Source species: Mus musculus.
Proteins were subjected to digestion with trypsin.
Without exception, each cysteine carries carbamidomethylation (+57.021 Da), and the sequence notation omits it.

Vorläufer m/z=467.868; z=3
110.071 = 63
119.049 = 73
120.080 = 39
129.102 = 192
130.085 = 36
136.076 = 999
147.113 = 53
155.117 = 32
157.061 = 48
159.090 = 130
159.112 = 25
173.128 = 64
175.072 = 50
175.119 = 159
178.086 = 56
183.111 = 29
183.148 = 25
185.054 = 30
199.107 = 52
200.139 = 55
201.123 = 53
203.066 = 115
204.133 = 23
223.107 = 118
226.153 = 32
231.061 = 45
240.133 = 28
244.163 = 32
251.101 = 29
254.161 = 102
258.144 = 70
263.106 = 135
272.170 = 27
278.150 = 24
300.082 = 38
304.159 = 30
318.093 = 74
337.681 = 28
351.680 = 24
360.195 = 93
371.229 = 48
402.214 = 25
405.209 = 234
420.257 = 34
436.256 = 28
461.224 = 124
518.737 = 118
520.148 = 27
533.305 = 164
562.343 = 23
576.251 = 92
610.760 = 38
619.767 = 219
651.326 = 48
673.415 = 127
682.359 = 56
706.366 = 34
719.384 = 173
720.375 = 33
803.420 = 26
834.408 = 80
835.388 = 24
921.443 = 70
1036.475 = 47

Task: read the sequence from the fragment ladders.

The precursor ion (m/z 467.868, charge 3+) has a neutral mass of 1400.582 Da.

In the y series, reading runs from the C-terminus and begins at water plus a proton (19.018):
y1 175.119: +156.101 = R
y2 304.159: +129.040 = E
y3 405.209: +101.050 = T
y4 533.305: +128.096 = K
y5 719.384: +186.079 = W
y6 834.408: +115.024 = D
y7 921.443: +87.035 = S
y8 1036.475: +115.032 = D
From the end of the y ladder to the whole peptide (MH+): 365.11 = a stretch of undetermined residues

Combined: {365.11}DSDWKTER. These steps give only the mass of each gap.

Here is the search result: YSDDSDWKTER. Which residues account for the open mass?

YSD accounts for the 365.11 gap (calc. 365.122).
Its calculated mass is 1400.584 Da, and the precursor gives 1400.582.

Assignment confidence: 99%
Ion assignments: immonium Y (136.076); immonium W (159.090); internal SD-CO (175.072); y1 (175.119); internal SD-H2O (185.054); internal SD (203.066); a2 (223.107); internal DD (231.061); b2 (251.101); internal SDD-H2O (300.082); y2 (304.159); internal SDD (318.093); y5-NH3++ (351.680); y5++ (360.195); y3 (405.209); y7++ (461.224); y8++ (518.737); y4 (533.305); y9++ (576.251); y10-H2O++ (610.760); y10++ (619.767); y5 (719.384); y6 (834.408); y7 (921.443); y8 (1036.475)